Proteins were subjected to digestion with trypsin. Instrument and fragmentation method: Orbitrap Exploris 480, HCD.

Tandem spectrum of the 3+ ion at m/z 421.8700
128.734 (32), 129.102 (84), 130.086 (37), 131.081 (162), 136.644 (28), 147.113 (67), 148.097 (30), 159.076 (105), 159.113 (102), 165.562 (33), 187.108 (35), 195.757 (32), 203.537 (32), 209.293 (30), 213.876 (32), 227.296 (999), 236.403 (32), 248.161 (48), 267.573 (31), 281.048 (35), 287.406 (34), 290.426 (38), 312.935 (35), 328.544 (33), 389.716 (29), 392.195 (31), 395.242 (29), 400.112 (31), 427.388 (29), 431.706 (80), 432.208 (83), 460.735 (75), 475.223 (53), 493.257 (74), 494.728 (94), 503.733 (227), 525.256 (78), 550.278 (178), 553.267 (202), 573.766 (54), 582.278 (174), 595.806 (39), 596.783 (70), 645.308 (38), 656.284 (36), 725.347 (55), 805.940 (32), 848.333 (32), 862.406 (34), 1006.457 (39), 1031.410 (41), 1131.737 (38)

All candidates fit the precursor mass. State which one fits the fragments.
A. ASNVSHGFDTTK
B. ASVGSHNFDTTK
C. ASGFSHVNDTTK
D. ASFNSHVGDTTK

Final answer: B, ASVGSHNFDTTK. b and y ions matched to peaks: 5 for A, 11 for B, 5 for C and 5 for D.

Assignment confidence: almost certain
Peak annotations: 147.11 is y1, 248.16 is y2, 725.35 is y6, 862.41 is y7, 431.71 is y7++, 475.22 is y8++, 1006.46 is y9, 503.73 is y9++, 553.27 is y10++, 596.78 is y11++, 159.08 is b2, 129.10 is y1-H2O, 130.09 is y1-NH3, 494.73 is y9-H2O++, 131.08 is a2, 432.21 is y7++ iso1